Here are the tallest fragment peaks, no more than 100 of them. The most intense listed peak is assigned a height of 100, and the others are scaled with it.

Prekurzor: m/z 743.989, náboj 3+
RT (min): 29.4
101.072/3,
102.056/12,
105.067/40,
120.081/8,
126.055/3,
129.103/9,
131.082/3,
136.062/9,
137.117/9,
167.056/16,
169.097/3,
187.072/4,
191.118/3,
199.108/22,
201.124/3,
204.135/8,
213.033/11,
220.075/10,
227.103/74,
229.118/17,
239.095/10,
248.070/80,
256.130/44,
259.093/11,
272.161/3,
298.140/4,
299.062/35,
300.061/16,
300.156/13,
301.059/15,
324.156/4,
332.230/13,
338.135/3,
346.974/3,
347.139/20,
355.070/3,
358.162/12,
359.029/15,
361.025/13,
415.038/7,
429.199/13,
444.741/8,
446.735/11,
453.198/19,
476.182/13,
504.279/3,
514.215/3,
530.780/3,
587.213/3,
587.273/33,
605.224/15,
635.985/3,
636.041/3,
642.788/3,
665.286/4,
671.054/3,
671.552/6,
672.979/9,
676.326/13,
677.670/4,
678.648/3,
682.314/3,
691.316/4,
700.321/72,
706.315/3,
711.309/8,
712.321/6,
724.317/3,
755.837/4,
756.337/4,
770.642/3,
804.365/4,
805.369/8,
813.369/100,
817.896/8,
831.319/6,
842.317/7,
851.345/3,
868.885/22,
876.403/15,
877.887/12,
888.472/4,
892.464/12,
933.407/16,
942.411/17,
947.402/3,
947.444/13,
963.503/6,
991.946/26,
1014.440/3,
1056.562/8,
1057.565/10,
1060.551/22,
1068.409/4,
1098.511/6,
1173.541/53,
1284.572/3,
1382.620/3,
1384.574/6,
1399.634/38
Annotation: 204.135 y2 | 332.230 y3 | 504.279 y5 | 676.326 y7 | 805.369 y8 | 876.403 y9 | 947.444 y10 | 1173.541 y12 | 587.273 y12^2 | 1399.634 y14 | 700.321 y14^2 | 813.369 y16^2 | 877.887 y17^2 | 942.411 y18^2 | 991.946 y19^2 | 248.070 b2 | 347.139 b3 | 476.182 b4 | 605.224 b5 | 831.319 b7 | 1284.572 y13-18 | 642.788 y13-18^2 | 1382.620 y14-17 | 691.316 y14-18^2 | 755.837 y15-18^2 | 756.337 y15-17^2 | 804.365 y16-18^2 | 868.885 y17-18^2 | 933.407 y18-18^2 | 587.213 b5-18 | 220.075 a2 | 187.072 internal EG | 199.108 internal EP-28 | 201.124 internal VE-28 | 227.103 internal EP | 229.118 internal VE | 259.093 internal EE | 298.140 internal PEA | 324.156 internal PEP | 358.162 internal VEE | 453.198 internal EPEP | 102.056 imm(E)
Likeliest peptide: SC[Carbamidomethyl]VEEPEPEPEAAEGDGDKKG
Match probability: 99%
Calculated monoisotopic mass: 2228.9379 Da
Bonds covered: 13 of 20
Protein: Hepatoma-derived growth factor (HDGF, P51858)
Location: 107-127
Neutral mass: 2228.945 Da

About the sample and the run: The sample was sourced from Homo sapiens. Recorded for this sample: strain: SH-SY5Y; material: cells; genotype: tetracycline-inducible TrkA expression, induced; treatment: NGF with and without cycloheximide, unstimulated control (SILAC mix); method: Q Exactive, triple SILAC labelling; extract: phosphopeptides, SCX fractionation and TiO2 enrichment; silac time points: 0 min, 120 min, 120 min with cycloheximide; fraction: SCX S07_S08. Fragmented by HCD.